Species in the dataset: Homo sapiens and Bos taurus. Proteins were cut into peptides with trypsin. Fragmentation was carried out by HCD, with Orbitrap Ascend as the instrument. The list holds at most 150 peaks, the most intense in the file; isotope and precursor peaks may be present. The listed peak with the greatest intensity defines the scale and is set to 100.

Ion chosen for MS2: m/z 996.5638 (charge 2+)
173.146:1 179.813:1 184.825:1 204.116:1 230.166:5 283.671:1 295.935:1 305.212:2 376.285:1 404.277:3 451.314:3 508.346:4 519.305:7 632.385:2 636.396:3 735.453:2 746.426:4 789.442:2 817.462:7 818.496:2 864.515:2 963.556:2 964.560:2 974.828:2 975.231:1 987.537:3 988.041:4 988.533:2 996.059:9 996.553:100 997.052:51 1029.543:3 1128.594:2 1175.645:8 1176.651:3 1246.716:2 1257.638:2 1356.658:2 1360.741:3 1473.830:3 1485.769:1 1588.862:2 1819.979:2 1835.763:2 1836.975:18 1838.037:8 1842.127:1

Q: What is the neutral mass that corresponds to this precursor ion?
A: 1991.113 Da, i.e. (m/z − 1.00728) × 2.

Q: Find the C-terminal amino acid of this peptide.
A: It is lysine (K).

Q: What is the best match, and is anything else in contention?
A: [+304.2071]-VDINAPDVEVQGK[+304.2071] - 99%

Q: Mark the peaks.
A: 305.212: cleaved tag | 376.285: a1 | 404.277: b1 | 451.314: y1 | 508.346: y2 | 519.305: b2 | 632.385: b3 | 636.396: y3 | 735.453: y4 | 746.426: b4 | 817.462: b5 | 864.515: y5 | 963.556: y6 | 964.560: y6 13C | 987.537: p-H2O 2+ | 988.041: p-NH3 2+ | 996.553: p 2+ | 997.052: p 2+ 13C | 1029.543: b7 | 1128.594: b8 | 1175.645: y8 | 1176.651: y8 13C | 1246.716: y9 | 1257.638: b9 | 1360.741: y10 | 1473.830: y11 | 1588.862: y12

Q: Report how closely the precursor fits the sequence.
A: Since the calculated m/z is 996.5665, the error works out to -2.7 ppm.

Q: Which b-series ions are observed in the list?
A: b1, b2, b3, b4, b5, b7, b8 and b9.